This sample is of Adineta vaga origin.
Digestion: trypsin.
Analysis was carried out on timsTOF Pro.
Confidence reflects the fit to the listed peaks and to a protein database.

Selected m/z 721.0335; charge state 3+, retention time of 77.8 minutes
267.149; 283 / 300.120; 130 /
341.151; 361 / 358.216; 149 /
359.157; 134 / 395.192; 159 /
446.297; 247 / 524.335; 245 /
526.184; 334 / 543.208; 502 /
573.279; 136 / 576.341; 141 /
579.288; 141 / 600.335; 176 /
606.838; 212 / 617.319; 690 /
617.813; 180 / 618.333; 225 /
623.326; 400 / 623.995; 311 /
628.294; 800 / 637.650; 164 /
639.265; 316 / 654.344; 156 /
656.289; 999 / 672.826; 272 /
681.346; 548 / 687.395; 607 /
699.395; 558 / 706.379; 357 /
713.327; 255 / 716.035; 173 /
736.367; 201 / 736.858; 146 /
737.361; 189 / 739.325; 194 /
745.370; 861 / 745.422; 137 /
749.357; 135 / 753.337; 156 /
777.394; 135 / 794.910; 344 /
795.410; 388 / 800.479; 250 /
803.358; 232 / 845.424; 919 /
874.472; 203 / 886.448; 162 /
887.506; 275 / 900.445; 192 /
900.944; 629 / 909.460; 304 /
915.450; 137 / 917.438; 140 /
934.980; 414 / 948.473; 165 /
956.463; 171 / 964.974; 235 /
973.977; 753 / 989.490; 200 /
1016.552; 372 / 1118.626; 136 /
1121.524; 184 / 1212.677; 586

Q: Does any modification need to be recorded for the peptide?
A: No, there is none to report.

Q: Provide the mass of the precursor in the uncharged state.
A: Mass (neutral) 2160.079 Da, computed as (m/z − 1.00728) × 3.

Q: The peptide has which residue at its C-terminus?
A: The residue is arginine (R).

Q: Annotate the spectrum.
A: y5 (617.319) | y6 (745.422) | y7 (874.472) | y8 (989.490) | y11 2+ (681.346) | y12 2+ (745.370) | y13 2+ (794.910) | y14 2+ (845.424) | y15 2+ (909.460) | y16 2+ (973.977) | b5 (573.279) | y11-NH3 2+ (672.826) | y12-H2O 2+ (736.367) | y12-NH3 2+ (736.858) | y15-H2O 2+ (900.445) | y15-NH3 2+ (900.944) | y16-H2O 2+ (964.974) | b6-H2O (654.344) | EQT internal (359.157) | y12-NH3 2+ iso1 (737.361) | y13 2+ iso1 (795.410)

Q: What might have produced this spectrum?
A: TLEQTVQQLMDEKDLVDR
P(correct): 99%

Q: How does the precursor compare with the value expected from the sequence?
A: Referenced to the computed m/z of 721.0317, the error is +2.5 ppm.

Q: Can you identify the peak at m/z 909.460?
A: m/z 909.460 corresponds to y15 2+, i.e. the last 15 residues (QTVQQLMDEKDLVDR), charge 2+.

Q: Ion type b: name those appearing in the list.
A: b5.